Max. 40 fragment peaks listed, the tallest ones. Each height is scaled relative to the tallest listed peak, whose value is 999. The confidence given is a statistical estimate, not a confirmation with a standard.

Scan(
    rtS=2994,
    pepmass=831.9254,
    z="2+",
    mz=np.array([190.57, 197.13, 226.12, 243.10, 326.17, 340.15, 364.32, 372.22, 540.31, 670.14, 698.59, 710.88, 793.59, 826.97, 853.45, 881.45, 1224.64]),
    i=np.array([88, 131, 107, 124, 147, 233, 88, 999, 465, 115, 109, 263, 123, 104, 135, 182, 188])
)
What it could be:
1. [Acetyl]-AEPVENKNQAPAPGAK 0.90
Modifications: acetylation on the N-terminus
Formula: C71H115N21O25
Precursor mass error: -0.6 ppm
Matched intensity: 78%
Protein match: Photosystem P840 reaction center iron-sulfur protein (pscB, Q8KAY1)
Protein positions: 2-17
Protein's organism: Chlorobaculum tepidum
Neutral mass: 1661.836 Da
Ions assigned:
* 372.22 = y4
* 540.31 = y6
* 853.45 = y9
* 1224.64 = y12
* 710.88 = y14++
* 243.10 = b2
* 340.15 = b3
* 197.13 = int. PV
* 226.12 = int. APG
* 326.17 = int. EPV

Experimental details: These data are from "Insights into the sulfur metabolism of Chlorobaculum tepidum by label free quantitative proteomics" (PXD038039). Sampled organism(s): Chlorobaculum tepidum TLS. Sample conditions: material: whole cell lysate; time: 20 hours post incubation. Peptides were generated by digestion with trypsin. For these spectra the fragmentation method was HCD.